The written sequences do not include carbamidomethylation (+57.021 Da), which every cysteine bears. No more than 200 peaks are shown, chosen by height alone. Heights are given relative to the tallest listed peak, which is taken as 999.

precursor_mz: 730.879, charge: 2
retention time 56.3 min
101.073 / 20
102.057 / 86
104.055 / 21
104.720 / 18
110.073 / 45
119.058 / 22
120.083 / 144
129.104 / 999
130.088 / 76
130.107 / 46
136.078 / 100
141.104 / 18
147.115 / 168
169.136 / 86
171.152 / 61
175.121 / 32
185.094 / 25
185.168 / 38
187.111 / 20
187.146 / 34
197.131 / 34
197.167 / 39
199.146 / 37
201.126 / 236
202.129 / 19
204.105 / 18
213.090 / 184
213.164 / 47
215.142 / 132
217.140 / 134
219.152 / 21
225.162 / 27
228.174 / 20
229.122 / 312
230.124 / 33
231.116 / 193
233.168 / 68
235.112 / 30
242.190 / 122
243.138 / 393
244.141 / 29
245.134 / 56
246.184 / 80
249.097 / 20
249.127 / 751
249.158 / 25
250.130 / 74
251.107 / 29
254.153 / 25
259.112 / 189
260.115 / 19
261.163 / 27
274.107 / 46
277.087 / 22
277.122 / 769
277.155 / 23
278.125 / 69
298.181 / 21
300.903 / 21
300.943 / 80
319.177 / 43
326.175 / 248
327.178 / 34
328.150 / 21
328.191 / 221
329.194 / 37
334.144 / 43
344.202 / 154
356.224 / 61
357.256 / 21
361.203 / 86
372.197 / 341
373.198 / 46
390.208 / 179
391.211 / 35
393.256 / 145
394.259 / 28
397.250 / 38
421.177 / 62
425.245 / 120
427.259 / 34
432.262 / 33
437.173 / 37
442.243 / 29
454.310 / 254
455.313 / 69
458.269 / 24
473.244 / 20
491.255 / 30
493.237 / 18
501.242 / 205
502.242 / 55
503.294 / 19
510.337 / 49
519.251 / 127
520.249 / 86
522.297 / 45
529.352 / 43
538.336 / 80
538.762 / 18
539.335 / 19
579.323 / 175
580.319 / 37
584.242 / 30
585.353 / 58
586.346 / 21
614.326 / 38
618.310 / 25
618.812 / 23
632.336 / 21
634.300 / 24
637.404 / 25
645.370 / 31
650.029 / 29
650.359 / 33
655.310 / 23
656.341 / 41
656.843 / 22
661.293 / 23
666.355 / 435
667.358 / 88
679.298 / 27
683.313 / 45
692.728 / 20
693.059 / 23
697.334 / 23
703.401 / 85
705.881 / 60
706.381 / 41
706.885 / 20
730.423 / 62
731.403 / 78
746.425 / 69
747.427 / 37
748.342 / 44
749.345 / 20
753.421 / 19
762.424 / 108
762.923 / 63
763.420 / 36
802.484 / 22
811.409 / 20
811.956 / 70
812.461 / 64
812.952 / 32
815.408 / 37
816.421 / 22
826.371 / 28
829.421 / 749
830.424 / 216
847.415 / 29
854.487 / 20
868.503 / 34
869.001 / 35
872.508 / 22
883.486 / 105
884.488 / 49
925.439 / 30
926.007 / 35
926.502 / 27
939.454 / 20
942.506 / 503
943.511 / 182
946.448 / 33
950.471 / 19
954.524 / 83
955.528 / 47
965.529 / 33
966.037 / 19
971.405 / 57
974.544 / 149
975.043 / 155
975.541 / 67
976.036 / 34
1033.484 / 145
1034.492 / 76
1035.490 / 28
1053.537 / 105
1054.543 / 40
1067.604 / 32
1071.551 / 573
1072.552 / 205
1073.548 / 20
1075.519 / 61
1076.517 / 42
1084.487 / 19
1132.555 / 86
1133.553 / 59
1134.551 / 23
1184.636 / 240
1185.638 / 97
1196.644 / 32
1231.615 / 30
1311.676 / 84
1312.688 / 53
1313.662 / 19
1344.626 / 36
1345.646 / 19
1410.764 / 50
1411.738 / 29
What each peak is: 147.115 y1 +K; 246.184 y2 +V; 393.256 y3 +F; 522.297 y4 +E; 579.323 y5 +G; 666.355 y6 +S; 829.421 y7 +Y; 942.506 y8 +L; 1071.551 y9 +E; 1184.636 y10 +I; 277.122 b2 +EF; 390.208 b3 +I; 519.251 b4 +E; 632.336 b5 +L; 939.454 b8 +YSG; 129.104 y1-H2O; 130.088 y1-NH3; 228.174 y2-H2O; 811.409 y7-H2O; 1053.537 y9-H2O; 259.112 b2-H2O; 372.197 b3-H2O; 501.242 b4-H2O; 614.326 b5-H2O; 102.057 a1; 249.127 a2; 491.255 a4; 215.142 int IE-CO; 233.168 int FI-CO; 243.138 int IE; 251.107 int YS; 261.163 int FI; 274.107 int SGE; 334.144 int GEF; 356.224 int IEL; 421.177 int SGEF; 437.173 int YSGE; 493.237 int ELYS; 503.294 int FIEL; 120.083 imm F; 136.078 imm Y; 130.107 y1-H2O isotope; 244.141 int IE isotope; 250.130 a2 isotope; 260.115 b2-H2O isotope; 278.125 b2 isotope; 373.198 b3-H2O isotope; 391.211 b3 isotope; 394.259 y3 isotope; 502.242 b4-H2O isotope; 667.358 y6 isotope; 830.424 y7 isotope; 943.511 y8 isotope; 1054.543 y9-H2O isotope; 1072.552 y9 isotope; 1073.548 y9 2nd isotope; 1185.638 y10 isotope
Putative peptide: EFIELYSGEFVK (confidence 99%)
Modified residues: none | Elemental formula: C70H101N13O21 | Theoretical neutral mass: 1459.7235 Da | Intensity explained: 56% | Cleavages seen: 10 of 11 | Residues whose order the peaks leave open: E1-F2
Probably co-isolated: DIVVSMDDMPPLK, 2+, precursor 730.37. Ions: 229.122 b2; 328.191 b3; 357.256 y3; 427.259 b4; 454.310 y4; 585.353 y5; 815.408 y7; 946.448 y8; 1033.484 y9; 1132.555 y10

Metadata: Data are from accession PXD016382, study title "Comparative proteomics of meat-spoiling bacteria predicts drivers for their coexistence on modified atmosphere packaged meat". Experimental condition: material: bacterial cells; medium: meat simulation medium; time: exponential growth phase. Digestion enzyme: trypsin. Tandem mass spectra were obtained on Q Exactive HF-X by means of HCD fragmentation.